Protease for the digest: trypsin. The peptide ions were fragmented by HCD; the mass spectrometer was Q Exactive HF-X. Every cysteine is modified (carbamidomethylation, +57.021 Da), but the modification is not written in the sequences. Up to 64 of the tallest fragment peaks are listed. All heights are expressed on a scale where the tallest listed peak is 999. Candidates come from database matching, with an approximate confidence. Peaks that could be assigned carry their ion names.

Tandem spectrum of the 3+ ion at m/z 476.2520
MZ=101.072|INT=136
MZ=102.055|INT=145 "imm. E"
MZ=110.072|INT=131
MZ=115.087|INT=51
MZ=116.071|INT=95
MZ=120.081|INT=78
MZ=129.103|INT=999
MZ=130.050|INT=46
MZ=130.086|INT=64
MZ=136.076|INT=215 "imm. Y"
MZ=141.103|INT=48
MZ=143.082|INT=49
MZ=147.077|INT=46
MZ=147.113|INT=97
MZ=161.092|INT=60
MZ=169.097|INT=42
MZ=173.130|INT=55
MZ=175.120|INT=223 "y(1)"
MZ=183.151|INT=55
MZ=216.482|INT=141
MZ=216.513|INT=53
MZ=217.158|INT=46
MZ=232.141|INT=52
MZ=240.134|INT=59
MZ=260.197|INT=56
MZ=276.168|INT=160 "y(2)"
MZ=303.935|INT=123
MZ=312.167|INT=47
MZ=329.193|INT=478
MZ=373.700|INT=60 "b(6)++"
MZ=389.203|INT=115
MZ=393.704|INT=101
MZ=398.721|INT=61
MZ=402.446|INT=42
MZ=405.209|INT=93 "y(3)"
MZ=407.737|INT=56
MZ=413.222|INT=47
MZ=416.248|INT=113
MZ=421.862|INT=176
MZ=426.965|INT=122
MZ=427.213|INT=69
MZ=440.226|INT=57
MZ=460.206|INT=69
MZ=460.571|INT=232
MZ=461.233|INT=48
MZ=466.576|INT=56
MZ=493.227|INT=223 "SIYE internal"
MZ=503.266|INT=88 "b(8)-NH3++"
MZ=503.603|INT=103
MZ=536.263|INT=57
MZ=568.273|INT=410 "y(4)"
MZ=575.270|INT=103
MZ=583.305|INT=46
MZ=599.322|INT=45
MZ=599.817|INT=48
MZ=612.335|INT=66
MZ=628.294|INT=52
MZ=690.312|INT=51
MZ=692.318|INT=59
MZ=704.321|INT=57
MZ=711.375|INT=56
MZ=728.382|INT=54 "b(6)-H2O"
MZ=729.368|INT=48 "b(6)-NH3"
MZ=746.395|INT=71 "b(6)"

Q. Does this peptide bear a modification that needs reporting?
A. No, none.

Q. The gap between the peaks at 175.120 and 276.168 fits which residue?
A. Gap: 101.048 | Match: threonine (T) | Residue mass: 101.048

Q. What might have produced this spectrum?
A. KRPYNSIYETR
P(correct): 0.99

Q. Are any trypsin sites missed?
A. n = 1; after K1.

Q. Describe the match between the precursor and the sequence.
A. Error in ppm: -1.6 (calculated m/z 476.2528).

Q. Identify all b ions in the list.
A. b6.

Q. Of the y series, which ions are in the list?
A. y1, y2, y3 and y4.